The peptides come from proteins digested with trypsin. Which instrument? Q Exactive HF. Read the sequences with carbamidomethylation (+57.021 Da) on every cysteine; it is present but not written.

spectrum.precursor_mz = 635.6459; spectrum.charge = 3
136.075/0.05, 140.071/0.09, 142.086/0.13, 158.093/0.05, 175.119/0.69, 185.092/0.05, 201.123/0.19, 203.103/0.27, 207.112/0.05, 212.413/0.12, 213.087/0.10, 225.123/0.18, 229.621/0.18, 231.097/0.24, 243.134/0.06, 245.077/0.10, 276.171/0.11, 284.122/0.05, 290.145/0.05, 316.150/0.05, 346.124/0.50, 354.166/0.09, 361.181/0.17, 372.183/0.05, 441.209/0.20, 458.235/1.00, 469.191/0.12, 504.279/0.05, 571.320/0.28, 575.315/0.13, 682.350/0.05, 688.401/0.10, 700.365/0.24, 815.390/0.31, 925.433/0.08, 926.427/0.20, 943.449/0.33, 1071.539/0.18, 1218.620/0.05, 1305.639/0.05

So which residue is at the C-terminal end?
The residue is arginine (R).

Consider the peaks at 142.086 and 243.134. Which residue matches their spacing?
Taking the difference yields 101.048, in agreement with threonine (T), residue mass 101.048.

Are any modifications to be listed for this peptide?
Yes, this peptide has acetylation on the N-terminus.

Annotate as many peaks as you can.
y1 (175.119), y2 (290.145), y3 (361.181), y4 (458.235), y4^2 (229.621), y5 (571.320), y6 (700.365), y7 (815.390), y8 (943.449), y9 (1071.539), y10 (1218.620), y11 (1305.639), b1 (142.086), b2 (243.134), y1-17 (158.093), y4-17 (441.209), y6-18 (682.350), y8-18 (925.433), y8-17 (926.427), b2-18 (225.123), b3-18 (354.166), b4-18 (469.191), int LS (201.123), int TE-28 (203.103), int TE-18 (213.087), int TE (231.097), int ED (245.077), int FK (276.171), int PAD (284.122), int DLS (316.150), int TED (346.124)

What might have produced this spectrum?
(+42.01)-VTEDLSFKQDELPADR 99%

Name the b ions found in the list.
b1 and b2.